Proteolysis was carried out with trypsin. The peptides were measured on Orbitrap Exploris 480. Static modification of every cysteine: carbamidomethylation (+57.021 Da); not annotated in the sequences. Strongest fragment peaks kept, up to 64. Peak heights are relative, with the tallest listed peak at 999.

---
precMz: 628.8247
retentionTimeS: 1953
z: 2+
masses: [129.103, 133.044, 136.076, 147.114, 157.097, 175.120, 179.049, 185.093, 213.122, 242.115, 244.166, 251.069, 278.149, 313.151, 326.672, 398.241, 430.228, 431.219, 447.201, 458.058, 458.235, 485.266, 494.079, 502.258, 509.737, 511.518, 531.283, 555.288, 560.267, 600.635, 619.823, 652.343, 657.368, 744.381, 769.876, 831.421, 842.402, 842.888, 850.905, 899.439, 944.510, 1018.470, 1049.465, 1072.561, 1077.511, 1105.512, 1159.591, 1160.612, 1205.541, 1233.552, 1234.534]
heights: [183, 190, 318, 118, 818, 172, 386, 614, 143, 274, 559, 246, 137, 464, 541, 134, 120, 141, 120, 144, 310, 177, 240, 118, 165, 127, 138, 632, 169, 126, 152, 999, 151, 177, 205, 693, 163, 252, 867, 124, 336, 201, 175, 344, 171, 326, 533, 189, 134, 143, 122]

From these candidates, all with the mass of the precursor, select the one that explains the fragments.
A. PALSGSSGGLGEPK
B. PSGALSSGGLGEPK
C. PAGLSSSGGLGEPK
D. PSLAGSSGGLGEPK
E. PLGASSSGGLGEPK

Best fit: B

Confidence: near certain, 99%
Labelled peaks:
129.10	y1-H2O
147.11	y1
157.10	a2
185.09	b2
242.12	b3
244.17	y2
313.15	b4
430.23	y4
619.82	parent-H2O++
657.37	y7
744.38	y8
831.42	y9
944.51	y10
1072.56	y12
1159.59	y13